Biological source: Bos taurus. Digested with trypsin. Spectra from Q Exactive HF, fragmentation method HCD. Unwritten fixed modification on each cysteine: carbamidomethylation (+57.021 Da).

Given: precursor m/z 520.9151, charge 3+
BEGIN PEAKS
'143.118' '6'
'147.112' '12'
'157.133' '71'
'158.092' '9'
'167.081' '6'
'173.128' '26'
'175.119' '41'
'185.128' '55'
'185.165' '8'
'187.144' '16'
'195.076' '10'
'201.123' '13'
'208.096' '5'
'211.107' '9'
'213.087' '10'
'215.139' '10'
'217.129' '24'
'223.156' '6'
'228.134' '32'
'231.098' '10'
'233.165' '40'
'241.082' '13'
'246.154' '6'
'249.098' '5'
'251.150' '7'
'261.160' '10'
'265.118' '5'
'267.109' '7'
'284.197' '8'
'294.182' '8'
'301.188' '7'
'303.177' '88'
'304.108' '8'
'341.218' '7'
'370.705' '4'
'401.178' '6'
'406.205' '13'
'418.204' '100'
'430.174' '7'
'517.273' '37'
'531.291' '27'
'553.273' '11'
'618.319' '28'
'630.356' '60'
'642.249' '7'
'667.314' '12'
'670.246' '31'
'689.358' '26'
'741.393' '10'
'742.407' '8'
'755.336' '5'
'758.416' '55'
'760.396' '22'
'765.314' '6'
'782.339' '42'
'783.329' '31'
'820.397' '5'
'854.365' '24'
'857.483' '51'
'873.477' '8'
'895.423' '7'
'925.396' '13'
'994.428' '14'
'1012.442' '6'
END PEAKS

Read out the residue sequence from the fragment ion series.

Charge 3+ and m/z 520.9151 put the neutral mass of the precursor at 1559.723 Da.

y ions in order from the C-terminus, measured from water plus a proton (19.018):
y1 175.119: +156.101 = R
y2 246.154: +71.035 = A
y3 303.177: +57.023 = G
y4 418.204: +115.027 = D
y5 531.291: +113.087 = L/I
y6 618.319: +87.028 = S
y7 689.358: +71.039 = A
y8 760.396: +71.038 = A
y9 873.477: +113.081 = L/I
Intact peptide (MH+) less the final y ion: 687.25 = a gap, left open

These steps get as far as (687.25 Da)LAASLDGAR, leaving the gaps open. Each L may be isoleucine.

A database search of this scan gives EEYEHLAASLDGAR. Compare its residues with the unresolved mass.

- EEYEH: calculated 687.250, observed 687.25
Whole peptide: calculated 1559.722 Da, measured 1559.723.

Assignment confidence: 0.99
Ion assignments:
418.204 → y4
303.177 → y3
175.119 → y1
670.246 → b5-H2O
783.329 → b6-H2O
618.319 → y6
531.291 → y5
689.358 → y7
854.365 → b7-H2O
760.396 → y8
241.082 → b2-H2O
925.396 → b8-H2O
231.098 → a2
158.092 → y1-NH3
873.477 → y9
430.174 → int(YEH)
401.178 → b6++
1012.442 → b9-H2O
246.154 → y2
Likely also present: AIVQLVNER [z=2] - b2 185.128, b3 284.197, y4 517.273, y5 630.356, y6 758.416, y7 857.483